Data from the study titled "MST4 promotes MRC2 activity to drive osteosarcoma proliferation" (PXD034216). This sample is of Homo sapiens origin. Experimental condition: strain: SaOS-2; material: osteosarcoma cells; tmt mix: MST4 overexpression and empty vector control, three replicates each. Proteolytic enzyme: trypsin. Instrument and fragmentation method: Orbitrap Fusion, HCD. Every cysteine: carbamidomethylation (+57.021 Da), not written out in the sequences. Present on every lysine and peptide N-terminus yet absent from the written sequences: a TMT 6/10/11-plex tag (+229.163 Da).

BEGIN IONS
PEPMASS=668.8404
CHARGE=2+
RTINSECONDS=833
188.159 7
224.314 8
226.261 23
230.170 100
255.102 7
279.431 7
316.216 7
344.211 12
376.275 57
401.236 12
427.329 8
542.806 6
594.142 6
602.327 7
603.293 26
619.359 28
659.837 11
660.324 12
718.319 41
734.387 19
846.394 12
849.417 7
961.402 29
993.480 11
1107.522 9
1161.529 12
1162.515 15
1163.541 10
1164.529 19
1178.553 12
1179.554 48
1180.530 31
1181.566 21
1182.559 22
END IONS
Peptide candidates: {"NGSDDQDK": "99%"}
Mods: only the fixed ones
Matched intensity: 59%
Protein's organism: Homo sapiens
Ion assignments: 230.170: tag ion; 316.216: a_1; 344.211: b_1; 376.275: y_1; 401.236: b_2; 602.327: y_3-NH3; 603.293: b_4; 619.359: y_3; 659.837: precursor-H2O^2; 660.324: precursor-NH3^2; 718.319: b_5; 734.387: y_4; 846.394: b_6; 849.417: y_5; 961.402: b_7; 993.480: y_7